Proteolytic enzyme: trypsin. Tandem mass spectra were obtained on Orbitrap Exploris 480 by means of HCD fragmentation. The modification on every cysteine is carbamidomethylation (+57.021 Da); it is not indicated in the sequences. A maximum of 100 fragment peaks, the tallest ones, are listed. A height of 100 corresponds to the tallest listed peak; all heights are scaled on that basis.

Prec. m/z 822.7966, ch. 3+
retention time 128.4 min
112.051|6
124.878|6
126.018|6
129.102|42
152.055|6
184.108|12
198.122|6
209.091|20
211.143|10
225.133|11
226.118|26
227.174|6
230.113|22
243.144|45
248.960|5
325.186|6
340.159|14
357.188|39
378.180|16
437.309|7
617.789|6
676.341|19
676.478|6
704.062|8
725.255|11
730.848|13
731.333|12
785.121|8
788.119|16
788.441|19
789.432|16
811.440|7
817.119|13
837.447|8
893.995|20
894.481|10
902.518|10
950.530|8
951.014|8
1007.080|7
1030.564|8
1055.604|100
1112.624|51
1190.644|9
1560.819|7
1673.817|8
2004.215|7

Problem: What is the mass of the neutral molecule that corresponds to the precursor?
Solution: 2465.368 Da, the result of (m/z minus 1.00728) times 3.

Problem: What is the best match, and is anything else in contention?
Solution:
#1 NKNPLIILESADKQLLGQICAK (0.99)

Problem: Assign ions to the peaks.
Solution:
* 129.102 = y(1)-H2O
* 211.143 = int(PL)
* 225.133 = b(2)-H2O
* 226.118 = b(2)-NH3
* 227.174 = int(LI)
* 243.144 = b(2)
* 325.186 = int(NPL)
* 340.159 = b(3)-NH3
* 357.188 = b(3)
* 378.180 = y(3)
* 437.309 = int(PLII)
* 676.341 = y(6)
* 789.432 = y(7)
* 817.119 = p-NH3³⁺
* 837.447 = y(15)²⁺
* 893.995 = y(16)²⁺
* 902.518 = y(8)
* 950.530 = y(17)²⁺
* 1007.080 = y(18)²⁺
* 1030.564 = y(9)
* 1055.604 = y(19)²⁺
* 1112.624 = y(20)²⁺
* 1560.819 = y(14)

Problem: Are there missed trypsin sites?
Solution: 2 skipped, after K2 and K13.

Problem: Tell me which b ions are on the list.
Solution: b2 and b3.